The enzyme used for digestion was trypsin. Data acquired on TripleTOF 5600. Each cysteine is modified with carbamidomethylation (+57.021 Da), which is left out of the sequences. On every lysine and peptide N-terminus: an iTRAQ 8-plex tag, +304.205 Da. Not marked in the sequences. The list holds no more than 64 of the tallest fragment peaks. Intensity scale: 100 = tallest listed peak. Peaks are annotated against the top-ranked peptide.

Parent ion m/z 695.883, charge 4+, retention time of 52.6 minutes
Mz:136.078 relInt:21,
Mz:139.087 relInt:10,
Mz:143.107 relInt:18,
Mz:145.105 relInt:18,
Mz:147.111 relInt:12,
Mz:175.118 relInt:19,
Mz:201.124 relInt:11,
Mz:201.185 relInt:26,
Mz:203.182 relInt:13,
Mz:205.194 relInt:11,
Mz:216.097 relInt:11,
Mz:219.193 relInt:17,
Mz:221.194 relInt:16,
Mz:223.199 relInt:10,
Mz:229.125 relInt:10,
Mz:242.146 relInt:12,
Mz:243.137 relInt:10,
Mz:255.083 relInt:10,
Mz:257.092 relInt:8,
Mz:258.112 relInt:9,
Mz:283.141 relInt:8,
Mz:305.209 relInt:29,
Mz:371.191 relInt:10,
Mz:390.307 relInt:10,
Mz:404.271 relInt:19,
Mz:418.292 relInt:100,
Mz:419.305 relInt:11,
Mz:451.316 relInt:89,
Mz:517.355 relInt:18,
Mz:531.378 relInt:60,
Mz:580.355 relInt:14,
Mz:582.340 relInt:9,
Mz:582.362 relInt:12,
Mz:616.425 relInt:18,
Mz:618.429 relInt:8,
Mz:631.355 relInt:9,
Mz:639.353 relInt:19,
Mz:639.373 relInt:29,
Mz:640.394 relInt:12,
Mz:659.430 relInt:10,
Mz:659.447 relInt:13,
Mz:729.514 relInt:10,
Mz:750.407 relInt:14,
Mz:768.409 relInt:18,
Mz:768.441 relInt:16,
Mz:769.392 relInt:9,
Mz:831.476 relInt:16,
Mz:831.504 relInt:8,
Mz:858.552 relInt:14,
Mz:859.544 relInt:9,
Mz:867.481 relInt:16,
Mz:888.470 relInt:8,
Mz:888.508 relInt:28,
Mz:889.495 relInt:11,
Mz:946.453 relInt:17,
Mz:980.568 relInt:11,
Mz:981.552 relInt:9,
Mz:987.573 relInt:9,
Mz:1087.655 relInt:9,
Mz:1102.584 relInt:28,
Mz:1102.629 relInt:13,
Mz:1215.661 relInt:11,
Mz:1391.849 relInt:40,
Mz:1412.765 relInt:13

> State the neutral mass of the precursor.
2779.503 Da. Working: subtract the proton mass 1.00728 from the m/z, then multiply by 4.

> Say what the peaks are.
b1 at 418.292; y1 at 451.316; b2 at 531.378; y3 at 639.373; tag ion at 305.209; b8 at 1102.584; b6 at 888.508; y4 at 768.409; y5 at 867.481; b5 at 831.476; y4-18 at 750.407; b3 at 659.447; b11-18 at 1412.765; internal-IQ at 242.146; y2 at 582.362; internal-NT at 216.097; b9 at 1215.661; y6 at 980.568; a1 at 390.307; internal-LQE at 371.191; b7 at 987.573; y13-18(2+) at 888.470

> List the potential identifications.
IIQGDGVDINTLQEIVEGMK
Assignment confidence: very strong

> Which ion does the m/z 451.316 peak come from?
The identity of the m/z 451.316 peak is y1: the last residue (K), charge 1+.